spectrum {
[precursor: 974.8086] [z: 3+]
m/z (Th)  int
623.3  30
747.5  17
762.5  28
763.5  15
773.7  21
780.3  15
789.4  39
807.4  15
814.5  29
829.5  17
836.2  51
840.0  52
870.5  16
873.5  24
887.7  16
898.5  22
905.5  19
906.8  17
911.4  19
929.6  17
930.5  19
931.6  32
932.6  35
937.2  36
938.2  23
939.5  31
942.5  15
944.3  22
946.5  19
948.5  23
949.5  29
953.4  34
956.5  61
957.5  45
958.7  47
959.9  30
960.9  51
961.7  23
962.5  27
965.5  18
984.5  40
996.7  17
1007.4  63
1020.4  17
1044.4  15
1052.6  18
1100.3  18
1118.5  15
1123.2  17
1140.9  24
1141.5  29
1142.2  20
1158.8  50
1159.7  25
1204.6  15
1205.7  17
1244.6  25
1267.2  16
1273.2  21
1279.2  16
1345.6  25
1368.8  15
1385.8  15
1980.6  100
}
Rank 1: LIYPTADPIPYTPNAC(cam)QPSTVWFDR (prob. 90%)
PTMs: carbamidomethylation on C16
Formula: C135H196N32O39S
Calculated monoisotopic mass: 2921.4058 Da
Explained intensity: 33%
Bonds covered: 7 of 24
Measured neutral mass: 2921.404 Da
Ions assigned: 1007.4 y8; 956.5 a9; 840.0 y14++; 960.9 y16-H2O++; 958.7 b17++; 984.5 b9; 789.4 y13++; 623.3 y4; 949.5 b17-H2O++; 814.5 b15++; 1141.5 b21-H2O++; 1244.6 b11; 1345.6 b12; 1267.2 y22++; 1118.5 y9-NH3; 780.3 y13-H2O++

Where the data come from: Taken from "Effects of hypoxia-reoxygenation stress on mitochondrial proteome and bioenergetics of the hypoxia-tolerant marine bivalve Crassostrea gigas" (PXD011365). Origin (species): Magallana gigas. Experimental condition: material: gill mitochondria; extract: phosphoprotein-enriched mitochondrial proteins. Digest: trypsin. Expect fragment mass errors of up to 0.5 m/z.